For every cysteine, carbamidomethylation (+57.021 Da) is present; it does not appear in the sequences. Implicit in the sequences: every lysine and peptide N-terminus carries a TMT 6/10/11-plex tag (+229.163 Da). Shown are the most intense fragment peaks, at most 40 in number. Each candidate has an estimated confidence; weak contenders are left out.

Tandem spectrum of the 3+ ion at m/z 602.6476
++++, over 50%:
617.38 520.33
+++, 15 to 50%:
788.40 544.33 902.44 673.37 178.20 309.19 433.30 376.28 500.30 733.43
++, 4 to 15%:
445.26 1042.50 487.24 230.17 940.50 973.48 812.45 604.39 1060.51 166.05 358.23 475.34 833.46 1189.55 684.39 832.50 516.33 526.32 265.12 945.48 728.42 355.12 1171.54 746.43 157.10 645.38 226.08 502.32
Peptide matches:
- QSVEDNASEPSGK (prob. 99%)
Mass error: +0.1 ppm | Intensity explained: 76% | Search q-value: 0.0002 | Species: Mus musculus | Measured neutral mass: 1804.921 Da | Residues the ladder does not order: none
Annotated peaks:
230.17  intact tag
309.19  y4^2
358.23  b1
376.28  y1
433.30  y2
445.26  b2
502.32  y3-H2O
516.33  a3
520.33  y3
526.32  b3-H2O
544.33  b3
617.38  y4
645.38  a4
673.37  b4
728.42  y5-H2O
746.43  y5
788.40  b5
833.46  y6
902.44  b6
945.48  a7
973.48  b7
1042.50  b8-H2O
1060.51  b8
1171.54  b9-H2O
1189.55  b9

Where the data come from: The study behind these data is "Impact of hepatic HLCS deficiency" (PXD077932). The biological source of the sample is Mus musculus. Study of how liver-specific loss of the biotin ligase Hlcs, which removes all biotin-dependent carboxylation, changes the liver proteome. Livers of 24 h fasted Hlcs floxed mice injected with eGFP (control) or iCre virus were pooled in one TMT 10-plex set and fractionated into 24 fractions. The sample: run type: fraction series; material: liver; genotype: Hlcs floxed; time: 24 h fasted; tmt mix: eGFP-injected control and iCre-injected Hlcs liver knockout; fraction: 10. The proteins had been digested by trypsin. Instrument: Orbitrap Fusion Lumos; fragmentation: HCD.